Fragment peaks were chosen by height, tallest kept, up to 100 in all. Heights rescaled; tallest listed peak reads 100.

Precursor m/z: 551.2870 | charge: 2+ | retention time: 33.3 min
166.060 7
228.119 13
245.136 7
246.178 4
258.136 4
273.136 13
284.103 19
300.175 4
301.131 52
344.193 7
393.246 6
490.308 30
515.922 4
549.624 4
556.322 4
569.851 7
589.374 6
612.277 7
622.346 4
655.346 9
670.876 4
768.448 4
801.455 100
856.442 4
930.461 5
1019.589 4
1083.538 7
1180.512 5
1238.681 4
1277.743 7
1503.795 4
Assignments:
246.178 → y(2) +VK
393.246 → y(3) +F
490.308 → y(4) +P
589.374 → y(5) +V
801.455 → y(7) +PD
301.131 → b(2) +YH
612.277 → b(5) +PDV
344.193 → y(6)-17^2
273.136 → a(2)
655.346 → int(PDVPFV)
Sequence: YHPDVPFVK
Probability correct: 99%
Alternative assignments: none
PTMs: none | Share of listed intensity explained: 65% | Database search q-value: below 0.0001 | Protein's organism: Mus musculus | Precursor neutral mass: 1100.559 Da | Order taken from the database: Y1-H2, P3-D4, V8-K9

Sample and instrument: This sample is of Mus musculus origin. Experimental condition: material: kidney. Proteins were digested with trypsin. The experiment used TripleTOF 5600 as its mass spectrometer.